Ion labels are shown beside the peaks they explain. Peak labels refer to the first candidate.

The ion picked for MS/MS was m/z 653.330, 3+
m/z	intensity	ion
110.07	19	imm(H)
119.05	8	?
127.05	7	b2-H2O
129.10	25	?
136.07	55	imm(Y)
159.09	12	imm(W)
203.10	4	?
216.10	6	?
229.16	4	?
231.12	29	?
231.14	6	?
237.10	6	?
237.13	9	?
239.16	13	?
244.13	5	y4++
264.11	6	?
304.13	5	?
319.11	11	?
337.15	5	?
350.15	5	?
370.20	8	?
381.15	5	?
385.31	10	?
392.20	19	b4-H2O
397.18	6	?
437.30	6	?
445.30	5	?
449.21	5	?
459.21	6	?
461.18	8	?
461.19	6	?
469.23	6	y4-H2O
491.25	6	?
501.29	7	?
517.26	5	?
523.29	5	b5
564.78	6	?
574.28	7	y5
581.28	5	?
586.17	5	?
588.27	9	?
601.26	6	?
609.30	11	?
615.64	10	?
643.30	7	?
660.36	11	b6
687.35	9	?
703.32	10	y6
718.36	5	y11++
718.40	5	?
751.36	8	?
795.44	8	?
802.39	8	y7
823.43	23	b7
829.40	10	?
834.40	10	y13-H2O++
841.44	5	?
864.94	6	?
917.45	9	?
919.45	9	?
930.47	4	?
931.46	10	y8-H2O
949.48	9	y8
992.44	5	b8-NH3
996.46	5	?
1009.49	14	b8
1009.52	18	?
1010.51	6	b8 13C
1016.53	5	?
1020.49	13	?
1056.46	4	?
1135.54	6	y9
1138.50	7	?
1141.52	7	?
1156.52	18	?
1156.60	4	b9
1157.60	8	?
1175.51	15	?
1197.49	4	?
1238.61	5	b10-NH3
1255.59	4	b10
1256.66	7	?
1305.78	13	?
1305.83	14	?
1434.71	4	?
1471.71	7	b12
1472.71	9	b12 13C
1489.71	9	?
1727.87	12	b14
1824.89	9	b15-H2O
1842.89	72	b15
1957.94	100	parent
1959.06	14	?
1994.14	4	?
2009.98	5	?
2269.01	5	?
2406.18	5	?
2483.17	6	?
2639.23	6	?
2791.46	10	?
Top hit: GSKHLHYWFVESQKDP
Probability correct: 99%
Modified residues: none | Calculated monoisotopic mass: 1956.9482 Da | Explained intensity: 46% | Bond coverage: 10 of 15 | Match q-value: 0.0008 | Protein match: Lysosomal protective protein (CTSA, P10619) | Organism: Homo sapiens

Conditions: Organism(s): Homo sapiens. Sample details: run type: fraction series; strain: IHW09061; material: HLA-homozygous B lymphoblastoid cells; medium: RPMI with 15% fetal bovine serum and sodium pyruvate; extract: HLA-DQ-bound peptides (SPVL3 antibody affinity eluate); fraction: RP-HPLC fraction 21. Protease digestion: not performed. The spectra were recorded on TripleTOF 5600.